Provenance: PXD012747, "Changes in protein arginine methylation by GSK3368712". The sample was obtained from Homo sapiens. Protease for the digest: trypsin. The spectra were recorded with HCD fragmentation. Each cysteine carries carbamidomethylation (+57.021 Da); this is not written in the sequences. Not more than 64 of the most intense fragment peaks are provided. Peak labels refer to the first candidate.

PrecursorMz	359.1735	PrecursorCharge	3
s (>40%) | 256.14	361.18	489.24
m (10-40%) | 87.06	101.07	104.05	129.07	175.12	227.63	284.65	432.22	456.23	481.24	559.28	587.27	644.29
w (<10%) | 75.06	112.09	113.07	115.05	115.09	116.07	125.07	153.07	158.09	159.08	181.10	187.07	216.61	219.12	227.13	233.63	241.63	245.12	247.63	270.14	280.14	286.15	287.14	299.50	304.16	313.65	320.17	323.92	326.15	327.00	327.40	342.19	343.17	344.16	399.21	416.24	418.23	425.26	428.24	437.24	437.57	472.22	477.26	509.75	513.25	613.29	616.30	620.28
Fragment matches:
a2: 87.06
internal GA-28: 101.07
imm(M): 104.05
imm(R-17): 112.09
b2: 115.05
internal GA: 129.07
y1-17: 158.09
internal GE-28: 159.08
y1: 175.12
y3^2+: 181.10
internal GE: 187.07
y4^2+: 216.61
y5^2+: 245.12
y2-18: 286.15
y2-17: 287.14
y2: 304.16
b8-18^2+: 313.65
b4: 342.19
y3-18: 343.17
y3-17: 344.16
y3: 361.18
b5: 399.21
a6: 428.24
y4: 432.22
b6: 456.23
y10^2+: 481.24
y5: 489.24
y11^2+: 509.75
a7: 559.28
b7: 587.27
a8: 616.30
y6: 620.28
b8: 644.29
Possible peptides:
1) GGGR(me)GGMGAGER | confident, 99%
Modifications: methylation on R4; Formula: C40H70N18O15S; Bond coverage: 10 of 11; Protein match: Isoform 3 of RNA-binding protein EWS (EWSR1, Q01844-3); Position in protein: 318-329; Neutral mass: 1074.499 Da; Order taken from the database: G3-R4